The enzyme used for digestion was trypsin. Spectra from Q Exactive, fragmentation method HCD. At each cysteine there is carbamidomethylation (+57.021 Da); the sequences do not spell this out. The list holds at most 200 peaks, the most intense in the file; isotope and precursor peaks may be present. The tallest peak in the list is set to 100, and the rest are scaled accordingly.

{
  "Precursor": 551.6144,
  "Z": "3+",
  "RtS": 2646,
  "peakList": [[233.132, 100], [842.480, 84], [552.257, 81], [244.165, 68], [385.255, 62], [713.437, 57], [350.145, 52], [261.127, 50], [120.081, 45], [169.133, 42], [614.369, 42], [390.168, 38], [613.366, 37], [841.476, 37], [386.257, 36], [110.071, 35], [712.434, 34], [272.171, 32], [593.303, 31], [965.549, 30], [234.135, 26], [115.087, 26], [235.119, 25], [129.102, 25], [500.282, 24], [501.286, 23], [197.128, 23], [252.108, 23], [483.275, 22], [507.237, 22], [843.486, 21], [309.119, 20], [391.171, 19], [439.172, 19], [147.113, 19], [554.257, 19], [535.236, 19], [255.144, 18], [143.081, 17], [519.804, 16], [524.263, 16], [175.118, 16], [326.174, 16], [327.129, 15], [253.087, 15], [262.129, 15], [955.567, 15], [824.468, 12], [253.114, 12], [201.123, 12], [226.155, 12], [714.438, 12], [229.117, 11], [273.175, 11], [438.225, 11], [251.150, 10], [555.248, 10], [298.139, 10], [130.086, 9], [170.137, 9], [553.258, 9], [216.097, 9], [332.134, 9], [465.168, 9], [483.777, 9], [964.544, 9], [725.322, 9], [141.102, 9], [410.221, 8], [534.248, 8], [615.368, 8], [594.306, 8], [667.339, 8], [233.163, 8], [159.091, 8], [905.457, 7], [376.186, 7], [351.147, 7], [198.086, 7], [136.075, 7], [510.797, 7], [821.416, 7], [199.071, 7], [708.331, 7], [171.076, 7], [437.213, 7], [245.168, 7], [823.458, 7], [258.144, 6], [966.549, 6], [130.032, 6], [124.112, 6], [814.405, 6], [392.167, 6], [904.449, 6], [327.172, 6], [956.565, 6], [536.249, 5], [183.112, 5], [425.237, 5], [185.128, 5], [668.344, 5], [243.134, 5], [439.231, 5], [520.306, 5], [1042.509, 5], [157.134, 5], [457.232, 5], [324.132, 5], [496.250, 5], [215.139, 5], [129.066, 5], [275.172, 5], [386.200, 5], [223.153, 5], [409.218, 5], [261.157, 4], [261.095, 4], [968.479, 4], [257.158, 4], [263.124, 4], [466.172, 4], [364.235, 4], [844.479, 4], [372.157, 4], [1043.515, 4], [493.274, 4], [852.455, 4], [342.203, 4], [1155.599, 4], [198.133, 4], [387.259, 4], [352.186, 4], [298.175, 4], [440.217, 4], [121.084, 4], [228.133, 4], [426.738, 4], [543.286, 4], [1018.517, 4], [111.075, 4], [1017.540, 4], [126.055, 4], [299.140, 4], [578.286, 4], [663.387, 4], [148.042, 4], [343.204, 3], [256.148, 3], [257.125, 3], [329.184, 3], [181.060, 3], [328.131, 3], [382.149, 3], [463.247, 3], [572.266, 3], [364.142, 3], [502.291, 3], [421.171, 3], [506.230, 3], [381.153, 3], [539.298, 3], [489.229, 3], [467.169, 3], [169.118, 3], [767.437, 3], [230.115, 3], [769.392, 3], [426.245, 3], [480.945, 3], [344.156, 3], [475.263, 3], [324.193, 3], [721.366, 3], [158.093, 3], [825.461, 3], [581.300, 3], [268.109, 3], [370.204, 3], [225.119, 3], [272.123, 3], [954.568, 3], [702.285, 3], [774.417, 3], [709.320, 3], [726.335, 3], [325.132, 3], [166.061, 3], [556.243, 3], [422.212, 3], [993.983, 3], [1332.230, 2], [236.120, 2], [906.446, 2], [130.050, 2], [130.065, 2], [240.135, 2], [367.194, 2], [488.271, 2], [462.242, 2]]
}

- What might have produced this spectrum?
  {"QSQLDIFLDPHDPK": "near certain"}

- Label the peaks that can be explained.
  110.07,immonium H
111.08,immonium H 13C
120.08,immonium F
121.08,immonium F 13C
129.10,y1-18
130.09,y1-17
147.11,y1
198.09,b2-18
199.07,b2-17
216.10,b2
226.16,y2-18
244.17,y2
245.17,y2 13C
327.13,b3-17
328.13,b3-17 13C
344.16,b3
440.22,b4-17
496.25,y4
554.26,b5-18
572.27,b5
593.30,y5
594.31,y5 13C
667.34,b6-18
668.34,b6-18 13C
708.33,y6
814.41,b7-18
821.42,y7
968.48,y8
1042.51,b9-18
1043.52,b9-18 13C

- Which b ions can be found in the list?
  b2, b3 and b5.

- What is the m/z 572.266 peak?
  Ion: b5. m/z: 572.266. Corresponds to the first 5 residues (QSQLD), charge 1+.

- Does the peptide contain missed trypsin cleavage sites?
  The peptide contains none.